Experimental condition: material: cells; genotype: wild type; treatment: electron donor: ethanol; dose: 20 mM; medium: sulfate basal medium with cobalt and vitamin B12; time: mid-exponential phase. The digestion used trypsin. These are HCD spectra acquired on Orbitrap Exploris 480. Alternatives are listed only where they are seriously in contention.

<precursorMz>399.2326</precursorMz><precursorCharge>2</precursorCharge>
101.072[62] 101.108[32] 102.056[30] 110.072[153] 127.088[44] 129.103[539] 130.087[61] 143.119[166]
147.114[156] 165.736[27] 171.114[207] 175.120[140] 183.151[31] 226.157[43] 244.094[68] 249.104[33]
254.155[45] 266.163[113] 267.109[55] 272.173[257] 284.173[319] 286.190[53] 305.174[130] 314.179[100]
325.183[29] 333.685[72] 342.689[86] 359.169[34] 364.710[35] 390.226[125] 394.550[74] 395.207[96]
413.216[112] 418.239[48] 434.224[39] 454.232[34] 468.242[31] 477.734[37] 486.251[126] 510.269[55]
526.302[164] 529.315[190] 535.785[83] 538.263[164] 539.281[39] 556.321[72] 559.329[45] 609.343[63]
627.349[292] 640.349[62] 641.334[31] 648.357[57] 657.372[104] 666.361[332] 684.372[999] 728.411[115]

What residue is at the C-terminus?
Lysine, K.

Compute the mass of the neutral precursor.
It is 796.451 Da, since (m/z − 1.00728) × 2 gives that value.

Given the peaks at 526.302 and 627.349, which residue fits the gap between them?
The observed gap, 101.047, agrees with the residue mass of threonine (T), 101.048.

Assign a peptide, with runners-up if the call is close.
LGTLEHK (almost certain)

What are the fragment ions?
684.372 is y6; 129.103 is y1-H2O; 666.361 is y6-H2O; 284.173 is y2; 627.349 is y5; 171.114 is b2; 143.119 is a2; 526.302 is y4; 147.114 is y1; 110.072 is imm(H); 305.174 is y5-H2O++; 390.226 is p-H2O++; 266.163 is y2-H2O; 413.216 is y3; 314.179 is y5++; 395.207 is y3-H2O; 342.689 is y6++; 333.685 is y6-H2O++; 609.343 is y5-H2O; 130.087 is y1-NH3; 267.109 is int(EH); 254.155 is b3-H2O; 101.108 is imm(K); 102.056 is imm(E)

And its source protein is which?
Elongation factor G (fusA, A0A4P6HLY1, Solidesulfovibrio carbinolicus), residues 250 to 256.

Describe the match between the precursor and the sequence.
Referenced to the computed m/z of 399.2294, the error is +7.9 ppm.

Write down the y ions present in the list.
y1, y2, y3, y4, y5 and y6.

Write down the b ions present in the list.
b2.